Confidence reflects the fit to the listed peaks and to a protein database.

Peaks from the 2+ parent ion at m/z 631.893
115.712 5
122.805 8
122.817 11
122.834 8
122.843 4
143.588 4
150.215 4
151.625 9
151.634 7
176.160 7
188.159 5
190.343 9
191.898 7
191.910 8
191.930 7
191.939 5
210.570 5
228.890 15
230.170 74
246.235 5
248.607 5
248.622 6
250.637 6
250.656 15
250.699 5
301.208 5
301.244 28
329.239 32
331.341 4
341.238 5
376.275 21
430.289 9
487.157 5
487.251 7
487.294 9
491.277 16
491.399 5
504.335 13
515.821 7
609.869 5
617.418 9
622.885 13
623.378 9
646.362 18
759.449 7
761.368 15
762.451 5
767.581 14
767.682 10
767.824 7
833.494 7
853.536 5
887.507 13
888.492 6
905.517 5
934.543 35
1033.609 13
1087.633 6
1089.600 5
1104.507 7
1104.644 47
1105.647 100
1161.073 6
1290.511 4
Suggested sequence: (tmt)-VTSELQK(tmt), 98%
Modified residues: a TMT 6/10/11-plex tag on the N-terminus and a TMT 6/10/11-plex tag on K7 | Monoisotopic mass: 1261.7647 Da | Share of listed intensity explained: 37%
Fragment matches: 230.17 (cleaved tag); 934.54 (y6); 329.24 (b1); 301.24 (a1); 376.28 (y1); 646.36 (b4); 622.89 (prec-18^2+); 887.51 (b6); 504.34 (y2); 617.42 (y3); 623.38 (prec-17^2+); 430.29 (b2); 833.49 (y5); 759.45 (b5)

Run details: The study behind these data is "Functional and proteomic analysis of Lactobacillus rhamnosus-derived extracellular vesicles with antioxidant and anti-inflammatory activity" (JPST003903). The sample was taken from Lacticaseibacillus rhamnosus. Recorded for this sample: strain: BS-Pro-8 (KCTC 15876BP); material: bacterial vesicles (extracellular vesicles and cell-derived vesicles, pooled); method: TMT 6-plex, nano-LC C18, Orbitrap Exploris 480; tmt channels: extracellular vesicles and cell-derived vesicles. Peptides were produced with trypsin as the protease. Tandem mass spectra were obtained by HCD.